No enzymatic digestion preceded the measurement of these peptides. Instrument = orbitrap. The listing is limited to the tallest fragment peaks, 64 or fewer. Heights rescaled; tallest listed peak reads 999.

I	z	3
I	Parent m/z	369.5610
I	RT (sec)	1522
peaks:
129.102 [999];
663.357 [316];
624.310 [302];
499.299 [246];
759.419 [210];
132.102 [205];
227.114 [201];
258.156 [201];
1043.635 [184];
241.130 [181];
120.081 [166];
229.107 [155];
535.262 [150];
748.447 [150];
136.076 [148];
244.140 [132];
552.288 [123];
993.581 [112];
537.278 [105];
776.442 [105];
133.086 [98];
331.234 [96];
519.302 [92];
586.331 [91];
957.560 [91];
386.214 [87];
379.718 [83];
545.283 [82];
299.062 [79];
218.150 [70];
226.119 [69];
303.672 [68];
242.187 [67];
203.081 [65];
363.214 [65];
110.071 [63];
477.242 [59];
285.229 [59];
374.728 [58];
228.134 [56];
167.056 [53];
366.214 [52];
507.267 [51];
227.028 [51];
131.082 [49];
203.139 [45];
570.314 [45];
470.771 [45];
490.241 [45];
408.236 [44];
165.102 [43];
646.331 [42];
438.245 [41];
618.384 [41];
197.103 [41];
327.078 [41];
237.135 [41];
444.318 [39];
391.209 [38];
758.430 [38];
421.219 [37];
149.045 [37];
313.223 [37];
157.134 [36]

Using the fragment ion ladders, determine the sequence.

Charge 3+ and m/z 369.5610 put the neutral mass of the precursor at 1105.661 Da.

Reading the y ions from the C-terminus, with water plus a proton (19.018) as the start:
y1 132.102: +113.084 = L/I
y2 203.139: +71.037 = A
y3 331.234: +128.095 = K
y4 444.318: +113.084 = L/I
Step from the last y ion to MH+: 662.35 = a gap (residues unknown)

b ions read from the N-terminal end; the starting point is a proton (1.007):
b2 258.156: +257.149 = maybe E + K, or R + T; order not shown
b3 421.219: +163.063 = Y
b4 535.262: +114.043 = N
b5 663.357: +128.095 = K
b6 776.442: +113.085 = L/I
Last b ion to whole peptide (MH+, less water): 312.22 = possibly R + R

What the steps support is [257.149]YNKLKAL; they leave the rest open. Leu and Ile weigh the same, so both are written L.

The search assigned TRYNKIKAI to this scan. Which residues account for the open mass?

257.149 = TR (calculated 257.149)
Calculated mass 1105.661 Da; observed 1105.661 Da.

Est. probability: 99%
Matched peaks: 132.102 (y_1), 203.139 (y_2), 331.234 (y_3), 444.318 (y_4), 258.156 (b_2), 421.219 (b_3), 535.262 (b_4), 663.357 (b_5), 776.442 (b_6), 313.223 (y_3-H2O), 241.130 (b_2-NH3), 646.331 (b_5-NH3), 758.430 (b_6-H2O), 759.419 (b_6-NH3), 379.718 (b_6-H2O++), 957.560 (b_8-H2O), 507.267 (a_4), 748.447 (a_6), 136.076 (imm. Y)
Probably mixed in: SRFKSPRNL, 3+, precursor 368.88. Ions: 244.140 (b_2), 391.209 (b_3), 499.299 (y_4), 519.302 (b_4), 586.331 (y_5)